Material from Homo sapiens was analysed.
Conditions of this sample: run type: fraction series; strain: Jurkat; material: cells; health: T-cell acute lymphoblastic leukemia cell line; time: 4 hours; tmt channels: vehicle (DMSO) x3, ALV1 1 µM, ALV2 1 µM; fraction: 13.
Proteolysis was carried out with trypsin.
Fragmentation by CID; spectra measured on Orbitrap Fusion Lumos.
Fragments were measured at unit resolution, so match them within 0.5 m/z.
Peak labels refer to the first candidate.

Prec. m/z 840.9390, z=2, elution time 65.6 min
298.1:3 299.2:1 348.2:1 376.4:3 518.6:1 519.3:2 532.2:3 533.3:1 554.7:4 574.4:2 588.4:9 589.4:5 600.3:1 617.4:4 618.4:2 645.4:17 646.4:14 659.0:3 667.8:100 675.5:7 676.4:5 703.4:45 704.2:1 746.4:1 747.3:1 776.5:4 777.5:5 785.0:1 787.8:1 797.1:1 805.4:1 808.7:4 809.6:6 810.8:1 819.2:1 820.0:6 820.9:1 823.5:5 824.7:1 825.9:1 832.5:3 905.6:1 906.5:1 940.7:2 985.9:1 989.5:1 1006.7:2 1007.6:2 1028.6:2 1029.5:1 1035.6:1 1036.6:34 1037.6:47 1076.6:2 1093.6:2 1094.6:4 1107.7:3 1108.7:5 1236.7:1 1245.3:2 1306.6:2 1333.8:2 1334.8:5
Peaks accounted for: 376.4 [y1], 574.4 [b5], 588.4 [y3], 617.4 [a6], 645.4 [b6], 667.8 [y10++], 675.5 [y4], 776.5 [y5], 1006.7 [b9], 1036.6 [y7], 1093.6 [b10], 1107.7 [y8], 1333.8 [y10]
Matches:
* IYAPEAPYTSPDK(tmt) (confident, 99%)
Precursor error: +1.5 ppm; Share of listed intensity explained: 47%; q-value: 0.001